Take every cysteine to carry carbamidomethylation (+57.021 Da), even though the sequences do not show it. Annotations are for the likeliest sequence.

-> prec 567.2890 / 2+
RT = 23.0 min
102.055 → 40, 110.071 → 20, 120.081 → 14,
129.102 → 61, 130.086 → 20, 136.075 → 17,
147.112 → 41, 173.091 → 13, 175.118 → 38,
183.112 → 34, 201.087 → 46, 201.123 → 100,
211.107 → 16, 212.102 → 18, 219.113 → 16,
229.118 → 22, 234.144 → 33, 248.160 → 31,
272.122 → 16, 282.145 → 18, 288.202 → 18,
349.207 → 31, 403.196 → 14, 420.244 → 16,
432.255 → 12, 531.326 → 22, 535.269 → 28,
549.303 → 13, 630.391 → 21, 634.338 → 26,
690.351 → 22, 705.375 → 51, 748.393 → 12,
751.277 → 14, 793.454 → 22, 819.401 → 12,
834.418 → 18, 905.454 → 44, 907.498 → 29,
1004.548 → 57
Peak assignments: 147.112 y1+ +K | 234.144 y2+ +S | 420.244 y4+ +SV | 535.269 y5+ +D | 634.338 y6+ +V | 705.375 y7+ +A | 834.418 y8+ +E | 905.454 y9+ +A | 229.118 b2+ +EV | 129.102 y1-H2O+ | 130.086 y1-NH3+ | 211.107 b2-H2O+ | 282.145 b3-H2O+ | 102.055 a1+ | 201.123 a2+ | 173.091 internal AE-CO | 201.087 internal AE | 272.122 internal AEA
Suggested sequence: EVAEAVDSVSK
Confidence: 99%
Other candidates: none close
Modified residues: none
Elemental formula: C47H80N12O20
Theoretical neutral mass: 1132.5612 Da
Precursor mass error: +2.0 ppm
Intensity explained: 56%
Bond coverage: 8 of 10
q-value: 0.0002
Protein: Cytochrome b-c1 complex subunit 2, mitochondrial-like (LOC116297235, A0A6P8I9F6)
Order taken from the database: E1-V2, S8-V9
Apparently also in the isolation window: KPNYVVIGSR [z=2] - 175.118 y1+ | 432.255 y4+ | 531.326 y5+ | 630.391 y6+ | 793.454 y7+ | 907.498 y8+ | 1004.548 y9+

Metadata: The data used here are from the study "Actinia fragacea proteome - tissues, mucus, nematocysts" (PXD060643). The sample derives from Actinia fragacea. Experimental condition: material: nematocysts; extract: SDT buffer protein extract, trypsin digest. The digest was prepared with trypsin. The data come from Q Exactive HF.